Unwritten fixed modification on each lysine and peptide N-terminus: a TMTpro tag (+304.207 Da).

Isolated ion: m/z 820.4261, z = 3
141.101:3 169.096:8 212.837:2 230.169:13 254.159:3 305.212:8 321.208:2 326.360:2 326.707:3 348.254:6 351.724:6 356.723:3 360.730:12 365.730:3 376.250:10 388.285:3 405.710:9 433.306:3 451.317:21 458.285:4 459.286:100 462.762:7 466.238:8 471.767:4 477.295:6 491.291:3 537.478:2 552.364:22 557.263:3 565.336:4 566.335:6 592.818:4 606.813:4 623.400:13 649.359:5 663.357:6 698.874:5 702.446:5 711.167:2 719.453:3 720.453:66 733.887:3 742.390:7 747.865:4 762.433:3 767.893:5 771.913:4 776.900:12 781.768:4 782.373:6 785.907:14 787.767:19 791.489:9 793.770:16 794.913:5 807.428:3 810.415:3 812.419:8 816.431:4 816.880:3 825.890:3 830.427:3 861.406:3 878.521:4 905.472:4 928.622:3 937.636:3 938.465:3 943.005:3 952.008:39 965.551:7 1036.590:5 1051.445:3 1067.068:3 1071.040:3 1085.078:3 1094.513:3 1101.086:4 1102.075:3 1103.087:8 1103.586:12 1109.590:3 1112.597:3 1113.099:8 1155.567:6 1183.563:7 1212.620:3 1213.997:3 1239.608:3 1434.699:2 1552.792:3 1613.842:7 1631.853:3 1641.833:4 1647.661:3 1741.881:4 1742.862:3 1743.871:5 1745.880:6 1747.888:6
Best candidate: AT[Phospho]PRPDSNSLASSAPATK - 99%
PTMs: phosphorylation on T2; Calculated monoisotopic mass: 2458.2714 Da; Matched intensity: 68%; Bonds covered: 12 of 17
Fragment ions:
| m/z | ion |
|---|---|
| 451.317 | y1 |
| 552.364 | y2 |
| 623.400 | y3 |
| 720.453 | y4 |
| 360.730 | y4^2+ |
| 791.489 | y5 |
| 878.521 | y6 |
| 965.551 | y7 |
| 1036.590 | y8 |
| 1552.792 | y13 |
| 776.900 | y13^2+ |
| 952.008 | y16^2+ |
| 376.250 | b1 |
| 557.263 | b2 |
| 810.415 | b4 |
| 405.710 | b4^2+ |
| 747.865 | b11^2+ |
| 433.306 | y1-H2O |
| 702.446 | y4-H2O |
| 351.724 | y4-H2O^2+ |
| 566.335 | y9-H2O^2+ |
| 767.893 | y13-H2O^2+ |
| 1631.853 | y14-H2O |
| 816.431 | y14-H2O^2+ |
| 943.005 | y16-H2O^2+ |
| 459.286 | b2-H3PO4 |
| 356.723 | b4-H3PO4^2+ |
| 462.762 | b6-H3PO4^2+ |
| 1212.620 | b9-H3PO4 |
| 606.813 | b9-H3PO4^2+ |
| 663.357 | b10-H3PO4^2+ |
| 698.874 | b11-H3PO4^2+ |
| 742.390 | b12-H3PO4^2+ |
| 782.373 | b12-H2O^2+ |
| 785.907 | b13-H3PO4^2+ |
| 825.890 | b13-H2O^2+ |
| 1641.833 | b14-H3PO4 |
| 861.406 | b14-H2O^2+ |
| 905.472 | b16-H3PO4^2+ |
| 348.254 | a1 |
| 787.767 | prec-H3PO4^3+ |
| 141.101 | internal AP-CO |
| 169.096 | internal AP |
| 254.159 | internal PR |
| 466.238 | internal PRPD |
| 305.212 | whole tag |

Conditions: Recorded for this sample: fraction: 7. The digest was prepared with trypsin. Fragmentation method: HCD.